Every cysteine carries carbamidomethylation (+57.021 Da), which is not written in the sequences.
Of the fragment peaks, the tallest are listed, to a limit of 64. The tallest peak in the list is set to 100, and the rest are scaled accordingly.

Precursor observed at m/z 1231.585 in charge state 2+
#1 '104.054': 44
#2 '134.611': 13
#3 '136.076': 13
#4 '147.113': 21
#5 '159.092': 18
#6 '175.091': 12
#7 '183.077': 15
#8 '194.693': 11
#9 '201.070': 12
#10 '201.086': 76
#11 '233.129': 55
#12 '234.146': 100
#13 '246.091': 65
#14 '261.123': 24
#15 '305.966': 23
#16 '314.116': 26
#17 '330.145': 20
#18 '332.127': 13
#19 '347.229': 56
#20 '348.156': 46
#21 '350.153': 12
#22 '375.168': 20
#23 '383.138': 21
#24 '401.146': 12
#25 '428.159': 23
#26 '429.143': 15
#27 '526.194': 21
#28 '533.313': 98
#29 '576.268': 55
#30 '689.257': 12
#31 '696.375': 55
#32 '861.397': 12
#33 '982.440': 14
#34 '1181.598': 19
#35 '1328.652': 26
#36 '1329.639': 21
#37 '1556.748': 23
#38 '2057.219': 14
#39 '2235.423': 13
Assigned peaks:
  234.146 y2
  533.313 y4
  201.086 b2
  246.091 internal-MN
  347.229 y3
  696.375 y5
  233.129 internal-PY-CO
  576.268 internal-PYSLD
  348.156 internal-PYS
  104.054 M immonium
  314.116 b3-H2O
  1328.652 y10
  261.123 internal-PY
  1556.748 y12
  428.159 b4-H2O
  147.113 y1
  526.194 b5-NH3
  375.168 internal-NPY
  330.145 internal-PYS-H2O
  1181.598 y9
  159.092 W immonium
  183.077 b2-H2O
  429.143 b4-NH3
  136.076 Y immonium
  332.127 b3
  350.153 internal-YW
  689.257 b6-NH3
Assignment: EAMNPYSLDIFEDQLYWISK
Confidence: 99%
Mods: none
Theoretical neutral mass: 2461.1512 Da
Matched intensity: 85%
Bonds covered: 10 of 19
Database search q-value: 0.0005

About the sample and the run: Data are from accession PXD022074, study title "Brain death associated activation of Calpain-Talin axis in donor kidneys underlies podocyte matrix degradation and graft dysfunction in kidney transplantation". Organism(s): Homo sapiens. Sample details: run type: fraction series; material: kidney cortex biopsy, pooled; fraction: gel slice 01. Proteins were cut into peptides with trypsin. MS used: Q Exactive HF.